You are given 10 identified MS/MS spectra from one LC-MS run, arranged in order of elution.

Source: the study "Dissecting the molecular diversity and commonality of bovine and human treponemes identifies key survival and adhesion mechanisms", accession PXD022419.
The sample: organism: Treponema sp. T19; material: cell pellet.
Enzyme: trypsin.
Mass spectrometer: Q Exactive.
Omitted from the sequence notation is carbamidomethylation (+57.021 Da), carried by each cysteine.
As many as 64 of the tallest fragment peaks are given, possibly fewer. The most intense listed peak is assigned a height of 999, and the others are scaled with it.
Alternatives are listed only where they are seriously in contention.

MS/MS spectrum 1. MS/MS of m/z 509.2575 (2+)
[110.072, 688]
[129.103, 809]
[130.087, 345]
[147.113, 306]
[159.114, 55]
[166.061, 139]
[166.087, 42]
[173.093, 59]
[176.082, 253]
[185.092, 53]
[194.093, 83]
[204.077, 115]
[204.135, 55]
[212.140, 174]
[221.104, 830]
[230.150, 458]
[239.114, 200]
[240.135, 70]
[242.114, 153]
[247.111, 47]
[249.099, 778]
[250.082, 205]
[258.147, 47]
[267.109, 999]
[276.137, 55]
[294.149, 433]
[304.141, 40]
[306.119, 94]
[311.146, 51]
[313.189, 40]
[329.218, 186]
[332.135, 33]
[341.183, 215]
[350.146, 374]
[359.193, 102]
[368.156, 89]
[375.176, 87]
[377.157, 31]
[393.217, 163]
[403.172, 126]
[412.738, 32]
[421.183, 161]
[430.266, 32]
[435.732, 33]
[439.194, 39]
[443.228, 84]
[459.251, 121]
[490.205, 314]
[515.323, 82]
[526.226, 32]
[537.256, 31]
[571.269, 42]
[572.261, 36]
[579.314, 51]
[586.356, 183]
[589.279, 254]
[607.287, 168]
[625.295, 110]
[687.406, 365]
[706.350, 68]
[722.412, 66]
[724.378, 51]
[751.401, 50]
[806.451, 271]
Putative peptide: EHTASVVM[+15.9949]K
How sure: confident, 99%
Alternatives: none close
PTMs: oxidation on M8
Calculated mass: 1016.4961 Da
Peak labels: imm(H) at 110.072, y_1-H2O+ at 129.103, y_1-NH3+ at 130.087, y_1+ at 147.113, int(TA) at 173.093, y_2-CH4SO+ at 230.150, a_2+ at 239.114, int(ASV-H2O) at 240.135, int(VM[+15.9949]) at 247.111, b_2-H2O+ at 249.099, int(ASV) at 258.147, b_2+ at 267.109, y_2-H2O+ at 276.137, y_2+ at 294.149, y_3-CH4SO+ at 329.218, b_3-H2O+ at 350.146, int(TASV) at 359.193, b_3+ at 368.156, y_3+ at 393.217, b_4-H2O+ at 421.183, y_8-H2O++ at 435.732, b_4+ at 439.194, y_5-CH4SO+ at 515.323, b_5+ at 526.226, y_5+ at 579.314, y_6-CH4SO+ at 586.356, b_6-H2O+ at 607.287, b_6+ at 625.295, y_7-CH4SO+ at 687.406, b_7-H2O+ at 706.350, y_7+ at 751.401

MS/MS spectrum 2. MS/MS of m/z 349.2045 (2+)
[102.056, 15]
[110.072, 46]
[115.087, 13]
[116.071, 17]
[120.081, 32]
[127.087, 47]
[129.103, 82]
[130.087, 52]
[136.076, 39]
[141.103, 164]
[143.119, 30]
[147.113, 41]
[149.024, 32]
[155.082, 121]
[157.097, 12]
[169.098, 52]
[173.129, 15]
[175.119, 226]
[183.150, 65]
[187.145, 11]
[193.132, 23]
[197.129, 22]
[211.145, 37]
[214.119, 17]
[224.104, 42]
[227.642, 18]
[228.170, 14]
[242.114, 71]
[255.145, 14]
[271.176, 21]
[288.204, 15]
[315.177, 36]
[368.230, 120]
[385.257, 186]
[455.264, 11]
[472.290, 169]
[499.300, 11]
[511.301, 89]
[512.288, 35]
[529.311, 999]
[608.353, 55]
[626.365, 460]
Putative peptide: APGSPIR
How sure: confident, 99%
Alternatives: none close
PTMs: none
Calculated mass: 696.3919 Da
Peak labels: int(PG-CO) at 127.087, a_2+ at 141.103, int(PG) at 155.082, b_2+ at 169.098, y_1+ at 175.119, int(PI-CO) at 183.150, int(PI) at 211.145, int(PGS-H2O) at 224.104, y_4-H2O++ at 227.642, int(PGS) at 242.114, y_2-NH3+ at 271.176, y_2+ at 288.204, y_3-NH3+ at 368.230, y_3+ at 385.257, y_4-NH3+ at 455.264, y_4+ at 472.290, y_5-H2O+ at 511.301, y_5-NH3+ at 512.288, y_5+ at 529.311, y_6-H2O+ at 608.353, y_6+ at 626.365

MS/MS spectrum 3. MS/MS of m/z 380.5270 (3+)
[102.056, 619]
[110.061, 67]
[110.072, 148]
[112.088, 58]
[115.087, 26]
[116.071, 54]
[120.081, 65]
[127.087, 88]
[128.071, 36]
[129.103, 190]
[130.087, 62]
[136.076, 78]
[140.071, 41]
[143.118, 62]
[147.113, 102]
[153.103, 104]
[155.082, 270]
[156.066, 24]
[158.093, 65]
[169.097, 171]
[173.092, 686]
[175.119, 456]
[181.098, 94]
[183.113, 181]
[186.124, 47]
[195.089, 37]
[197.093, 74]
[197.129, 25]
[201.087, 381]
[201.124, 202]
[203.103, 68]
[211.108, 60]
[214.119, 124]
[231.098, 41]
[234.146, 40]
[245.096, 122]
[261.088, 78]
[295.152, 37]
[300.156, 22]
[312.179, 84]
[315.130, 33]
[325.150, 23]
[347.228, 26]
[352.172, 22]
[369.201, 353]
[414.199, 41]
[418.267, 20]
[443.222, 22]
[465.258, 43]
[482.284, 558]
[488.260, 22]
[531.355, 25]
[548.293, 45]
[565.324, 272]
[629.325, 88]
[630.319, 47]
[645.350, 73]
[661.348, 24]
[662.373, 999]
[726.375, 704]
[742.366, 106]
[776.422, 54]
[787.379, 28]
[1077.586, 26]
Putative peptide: AEVNPM[+15.9949]LGHR
How sure: confident, 99%
Alternatives: none close
PTMs: oxidation on M6
Calculated mass: 1138.5553 Da
Peak labels: imm(E) at 102.056, imm(H) at 110.072, imm(R-NH3) at 112.088, y_1-NH3+ at 158.093, a_2+ at 173.092, y_1+ at 175.119, int(VN-CO) at 186.124, int(GH) at 195.089, b_2+ at 201.087, int(VN) at 214.119, int(PM[+15.9949]) at 245.096, y_2-NH3+ at 295.152, b_3+ at 300.156, y_2+ at 312.179, y_3-NH3+ at 352.172, y_3+ at 369.201, b_4+ at 414.199, y_4-NH3+ at 465.258, y_4+ at 482.284, y_5-CH4SO+ at 565.324, y_5+ at 629.325, y_6-CH4SO+ at 662.373, y_6+ at 726.375, y_7-CH4SO+ at 776.422

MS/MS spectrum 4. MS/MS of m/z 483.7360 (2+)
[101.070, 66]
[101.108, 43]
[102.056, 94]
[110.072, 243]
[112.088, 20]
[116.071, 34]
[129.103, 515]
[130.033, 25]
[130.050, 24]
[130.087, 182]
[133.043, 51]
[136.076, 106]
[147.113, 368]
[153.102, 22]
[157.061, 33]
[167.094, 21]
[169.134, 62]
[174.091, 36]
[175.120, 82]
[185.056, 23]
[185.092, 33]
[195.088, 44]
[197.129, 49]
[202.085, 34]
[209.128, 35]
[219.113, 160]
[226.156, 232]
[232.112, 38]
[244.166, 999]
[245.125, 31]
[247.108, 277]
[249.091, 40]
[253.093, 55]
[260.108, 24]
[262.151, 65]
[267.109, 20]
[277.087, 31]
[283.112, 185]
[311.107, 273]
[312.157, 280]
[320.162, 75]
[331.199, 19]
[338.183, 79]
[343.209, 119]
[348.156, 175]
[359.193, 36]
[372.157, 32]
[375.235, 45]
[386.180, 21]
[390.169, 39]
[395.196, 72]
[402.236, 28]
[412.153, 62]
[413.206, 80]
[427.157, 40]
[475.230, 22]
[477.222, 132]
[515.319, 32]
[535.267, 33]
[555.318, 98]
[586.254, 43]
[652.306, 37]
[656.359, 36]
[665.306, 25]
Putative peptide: M[+15.9949]YTPVDPK
How sure: confident, 98%
Alternatives: none close
PTMs: oxidation on M1
Calculated mass: 965.4528 Da
Peak labels: imm(K) at 101.108, y_1-H2O+ at 129.103, y_1-NH3+ at 130.087, imm(Y) at 136.076, y_1+ at 147.113, y_2-H2O+ at 226.156, y_2+ at 244.166, b_2-CH4SO+ at 247.108, a_2+ at 283.112, b_2+ at 311.107, int(PVD) at 312.157, b_3-CH4SO+ at 348.156, y_3+ at 359.193, b_3+ at 412.153, int(TPVD) at 413.206, y_5+ at 555.318, y_6+ at 656.359

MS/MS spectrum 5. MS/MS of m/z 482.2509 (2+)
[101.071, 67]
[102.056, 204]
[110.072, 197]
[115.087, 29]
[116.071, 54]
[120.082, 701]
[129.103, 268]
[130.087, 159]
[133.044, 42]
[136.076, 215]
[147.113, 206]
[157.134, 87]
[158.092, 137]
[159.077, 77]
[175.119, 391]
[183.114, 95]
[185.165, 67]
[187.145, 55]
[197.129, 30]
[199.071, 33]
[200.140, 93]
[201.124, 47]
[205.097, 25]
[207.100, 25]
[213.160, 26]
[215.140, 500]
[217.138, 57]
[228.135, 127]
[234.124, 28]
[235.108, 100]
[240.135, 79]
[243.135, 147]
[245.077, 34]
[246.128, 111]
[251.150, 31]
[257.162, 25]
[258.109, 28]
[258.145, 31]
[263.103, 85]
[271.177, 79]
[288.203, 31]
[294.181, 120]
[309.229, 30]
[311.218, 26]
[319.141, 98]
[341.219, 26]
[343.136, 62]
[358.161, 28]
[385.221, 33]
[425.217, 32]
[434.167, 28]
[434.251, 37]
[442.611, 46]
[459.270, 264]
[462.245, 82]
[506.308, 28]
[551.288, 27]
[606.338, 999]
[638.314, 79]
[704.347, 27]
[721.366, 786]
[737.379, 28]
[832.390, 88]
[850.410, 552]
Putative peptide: IEDFGNLR
How sure: confident, 99%
Alternatives: none close
PTMs: none
Calculated mass: 962.4821 Da
Peak labels: imm(E) at 102.056, imm(F) at 120.082, y_1-NH3+ at 158.092, y_1+ at 175.119, int(NL-CO) at 200.140, int(FG) at 205.097, a_2+ at 215.140, int(NL) at 228.135, int(DF-CO) at 235.108, b_2+ at 243.135, int(ED) at 245.077, int(DF) at 263.103, y_2-NH3+ at 271.177, y_2+ at 288.203, int(FGN) at 319.141, b_3+ at 358.161, y_3-NH3+ at 385.221, int(DFGN) at 434.167, y_4+ at 459.270, y_5+ at 606.338, y_6+ at 721.366, y_7-H2O+ at 832.390, y_7+ at 850.410

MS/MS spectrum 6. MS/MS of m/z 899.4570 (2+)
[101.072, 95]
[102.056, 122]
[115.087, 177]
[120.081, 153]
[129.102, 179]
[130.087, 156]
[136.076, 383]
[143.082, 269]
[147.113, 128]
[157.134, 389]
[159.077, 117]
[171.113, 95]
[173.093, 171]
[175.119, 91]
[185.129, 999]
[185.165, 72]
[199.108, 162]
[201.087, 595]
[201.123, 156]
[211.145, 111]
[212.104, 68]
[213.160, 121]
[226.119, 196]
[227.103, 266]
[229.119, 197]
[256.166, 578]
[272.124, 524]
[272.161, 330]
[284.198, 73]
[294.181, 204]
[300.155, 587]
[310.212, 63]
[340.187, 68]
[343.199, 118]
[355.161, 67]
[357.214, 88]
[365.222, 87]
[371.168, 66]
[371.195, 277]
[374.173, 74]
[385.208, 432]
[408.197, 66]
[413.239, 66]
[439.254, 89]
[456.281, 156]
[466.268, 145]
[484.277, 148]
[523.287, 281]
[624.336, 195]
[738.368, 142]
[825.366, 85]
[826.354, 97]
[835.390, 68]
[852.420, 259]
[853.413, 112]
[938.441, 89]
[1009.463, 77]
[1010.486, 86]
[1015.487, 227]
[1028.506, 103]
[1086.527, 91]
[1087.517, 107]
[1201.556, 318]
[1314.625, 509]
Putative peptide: LAAEVIDAYNNTGTAFK
How sure: confident, 99%
Alternatives: none close
PTMs: none
Calculated mass: 1796.8945 Da
Peak labels: imm(E) at 102.056, int(AA-CO) at 115.087, imm(F) at 120.081, y_1-H2O+ at 129.102, y_1-NH3+ at 130.087, imm(Y) at 136.076, int(AA) at 143.082, y_1+ at 147.113, a_2+ at 157.134, int(TG) at 159.077, int(TA) at 173.093, b_2+ at 185.129, int(VI-CO) at 185.165, int(AE) at 201.087, int(EV-CO) at 201.123, int(VI) at 213.160, int(EV) at 229.119, b_3+ at 256.166, int(AAE) at 272.124, y_2+ at 294.181, int(AEV) at 300.155, a_4+ at 357.214, y_3+ at 365.222, int(AAEV) at 371.195, b_4+ at 385.208, int(AEVI) at 413.239, a_5+ at 456.281, y_4+ at 466.268, b_5+ at 484.277, y_5+ at 523.287, y_6+ at 624.336, y_7+ at 738.368, y_8-NH3+ at 835.390, y_8+ at 852.420, y_9+ at 1015.487, y_10+ at 1086.527, y_11+ at 1201.556, y_12+ at 1314.625

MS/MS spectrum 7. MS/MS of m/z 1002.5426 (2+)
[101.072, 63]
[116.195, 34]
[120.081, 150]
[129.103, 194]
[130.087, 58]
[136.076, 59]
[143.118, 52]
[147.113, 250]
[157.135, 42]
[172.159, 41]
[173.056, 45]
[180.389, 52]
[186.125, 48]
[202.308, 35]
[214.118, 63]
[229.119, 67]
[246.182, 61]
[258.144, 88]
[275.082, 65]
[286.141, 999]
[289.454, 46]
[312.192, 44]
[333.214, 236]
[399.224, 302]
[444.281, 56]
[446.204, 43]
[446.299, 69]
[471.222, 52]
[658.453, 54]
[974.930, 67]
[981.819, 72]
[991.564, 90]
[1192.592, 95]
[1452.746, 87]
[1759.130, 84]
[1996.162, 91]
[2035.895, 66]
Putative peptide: DGLLVEGKDSPYANVISVK
How sure: fairly confident, 90%
Alternatives: none close
PTMs: none
Calculated mass: 2003.0575 Da
Peak labels: y_1-H2O+ at 129.103, y_1-NH3+ at 130.087, imm(Y) at 136.076, y_1+ at 147.113, b_2+ at 173.056, int(GK) at 186.125, int(NV) at 214.118, int(VE) at 229.119, y_2+ at 246.182, a_3+ at 258.144, b_3+ at 286.141, y_3+ at 333.214, b_4+ at 399.224, int(PYAN) at 446.204, y_4+ at 446.299

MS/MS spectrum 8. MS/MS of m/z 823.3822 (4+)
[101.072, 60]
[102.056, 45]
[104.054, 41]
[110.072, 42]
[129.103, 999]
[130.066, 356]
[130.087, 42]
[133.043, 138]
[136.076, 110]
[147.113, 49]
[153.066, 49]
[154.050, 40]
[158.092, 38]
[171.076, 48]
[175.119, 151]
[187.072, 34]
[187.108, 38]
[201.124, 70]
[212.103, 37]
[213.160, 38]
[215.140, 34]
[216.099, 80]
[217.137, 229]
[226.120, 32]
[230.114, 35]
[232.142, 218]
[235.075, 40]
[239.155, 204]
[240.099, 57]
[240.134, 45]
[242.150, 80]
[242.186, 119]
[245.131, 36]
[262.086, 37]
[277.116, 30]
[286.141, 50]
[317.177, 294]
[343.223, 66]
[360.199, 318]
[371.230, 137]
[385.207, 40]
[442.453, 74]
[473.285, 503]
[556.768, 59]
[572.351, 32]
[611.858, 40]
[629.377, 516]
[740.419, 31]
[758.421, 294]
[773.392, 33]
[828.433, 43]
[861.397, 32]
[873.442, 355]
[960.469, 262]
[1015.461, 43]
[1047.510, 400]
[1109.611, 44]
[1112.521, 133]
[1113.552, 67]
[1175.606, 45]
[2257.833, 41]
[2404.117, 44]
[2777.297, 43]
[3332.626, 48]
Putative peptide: LKEVSVDKFENEGSWTCSM[+15.9949]SSDEGVIQGR
How sure: fairly confident, 90%
Alternatives: none close
PTMs: oxidation on M19
Calculated mass: 3289.4867 Da
Peak labels: imm(Q) at 101.072, imm(E) at 102.056, imm(M) at 104.054, imm(C(cam)) at 133.043, y_1-NH3+ at 158.092, y_1+ at 175.119, int(EG) at 187.072, int(VS) at 187.108, int(VI) at 213.160, y_2+ at 232.142, int(SM[+15.9949]) at 235.075, int(IQ) at 242.150, b_2+ at 242.186, int(TC) at 262.086, int(EGV) at 286.141, y_3+ at 360.199, b_3+ at 371.230, y_4+ at 473.285, y_5+ at 572.351, y_6+ at 629.377, y_7-H2O+ at 740.419, y_7+ at 758.421, y_8+ at 873.442, y_9+ at 960.469, y_10+ at 1047.510

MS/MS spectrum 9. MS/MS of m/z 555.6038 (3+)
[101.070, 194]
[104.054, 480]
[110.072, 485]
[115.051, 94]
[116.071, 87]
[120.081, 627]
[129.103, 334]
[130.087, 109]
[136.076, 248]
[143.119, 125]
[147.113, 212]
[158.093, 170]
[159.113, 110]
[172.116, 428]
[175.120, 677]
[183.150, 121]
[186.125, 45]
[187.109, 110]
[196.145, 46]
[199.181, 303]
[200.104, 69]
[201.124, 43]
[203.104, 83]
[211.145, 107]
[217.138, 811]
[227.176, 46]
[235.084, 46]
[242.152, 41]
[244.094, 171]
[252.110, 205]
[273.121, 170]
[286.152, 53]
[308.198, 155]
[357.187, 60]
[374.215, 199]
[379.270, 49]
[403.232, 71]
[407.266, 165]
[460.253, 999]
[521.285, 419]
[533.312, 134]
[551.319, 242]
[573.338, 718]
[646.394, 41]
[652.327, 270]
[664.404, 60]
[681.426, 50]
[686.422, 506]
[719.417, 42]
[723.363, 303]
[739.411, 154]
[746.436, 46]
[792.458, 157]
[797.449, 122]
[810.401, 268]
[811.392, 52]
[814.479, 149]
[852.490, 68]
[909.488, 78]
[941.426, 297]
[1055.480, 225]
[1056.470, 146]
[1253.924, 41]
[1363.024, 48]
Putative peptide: MIINHNMSAMFAQR selected as M+1
How sure: fairly confident, 90%
Alternatives: none close
PTMs: none
Calculated mass: 1662.7793 Da
Peak labels: imm(Q) at 101.070, imm(M) at 104.054, imm(H) at 110.072, imm(F) at 120.081, y_1-NH3+ at 158.093, y_1+ at 175.120, int(II-CO) at 199.181, int(AQ) at 200.104, a_2+ at 217.138, int(II) at 227.176, int(NH) at 252.110, y_2-NH3+ at 286.152, y_3-NH3+ at 357.187, y_3+ at 374.215, y_4+ at 521.285, y_5+ at 652.327, b_6+ at 723.363, y_7+ at 810.401, y_9+ at 1055.480
Probable co-eluting peptide: VSPPLVGSIQILGIDR, 3+, precursor 555.33. Ions: b_2+ at 187.109, y_3+ at 403.232, y_4+ at 460.253, y_5+ at 573.338, y_6+ at 686.422, y_7+ at 814.479

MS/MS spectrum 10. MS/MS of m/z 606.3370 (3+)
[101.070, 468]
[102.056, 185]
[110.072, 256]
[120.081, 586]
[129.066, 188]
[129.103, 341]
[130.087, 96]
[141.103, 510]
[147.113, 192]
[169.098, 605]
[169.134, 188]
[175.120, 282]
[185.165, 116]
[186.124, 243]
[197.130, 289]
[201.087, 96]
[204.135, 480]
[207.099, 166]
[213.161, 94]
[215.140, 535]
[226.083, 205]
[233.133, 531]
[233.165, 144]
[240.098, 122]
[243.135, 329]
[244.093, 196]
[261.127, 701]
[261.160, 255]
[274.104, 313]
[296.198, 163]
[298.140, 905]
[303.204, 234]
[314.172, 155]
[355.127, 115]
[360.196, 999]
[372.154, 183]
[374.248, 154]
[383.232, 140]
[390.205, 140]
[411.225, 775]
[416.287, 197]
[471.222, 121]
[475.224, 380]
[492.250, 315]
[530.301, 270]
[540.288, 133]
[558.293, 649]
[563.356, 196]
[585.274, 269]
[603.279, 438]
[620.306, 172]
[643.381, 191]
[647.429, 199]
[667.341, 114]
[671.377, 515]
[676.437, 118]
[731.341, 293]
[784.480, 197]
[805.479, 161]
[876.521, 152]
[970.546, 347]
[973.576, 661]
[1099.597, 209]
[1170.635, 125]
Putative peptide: M[+15.9949]LVDQQIPAELFLVGK
How sure: confident, 99%
Alternatives: none close
PTMs: oxidation on M1
Calculated mass: 1815.9805 Da
Peak labels: imm(Q) at 101.070, imm(E) at 102.056, imm(F) at 120.081, y_1-H2O+ at 129.103, y_1-NH3+ at 130.087, y_1+ at 147.113, y_2-H2O+ at 186.124, b_2-CH4SO+ at 197.130, y_2+ at 204.135, a_2+ at 233.133, b_2+ at 261.127, b_3-CH4SO+ at 296.198, int(PAE) at 298.140, y_3+ at 303.204, int(AEL) at 314.172, b_3+ at 360.196, int(DQQ) at 372.154, int(LFL) at 374.248, int(ELF) at 390.205, b_4-CH4SO+ at 411.225, y_4+ at 416.287, int(VDQQ) at 471.222, b_4+ at 475.224, int(PAELF) at 558.293, y_5+ at 563.356, b_5-H2O+ at 585.274, b_5+ at 603.279, b_6-CH4SO+ at 667.341, int(PAELFL) at 671.377, y_6+ at 676.437, b_6+ at 731.341, y_7+ at 805.479, y_8+ at 876.521, y_9+ at 973.576
Probable co-eluting peptide: LETGDMAEGEHFLLVR, 3+, precursor 606.30. Ions: y_1+ at 175.120, b_2+ at 243.135, y_5+ at 647.429, y_6+ at 784.480, y_8+ at 970.546, y_9+ at 1099.597, y_10+ at 1170.635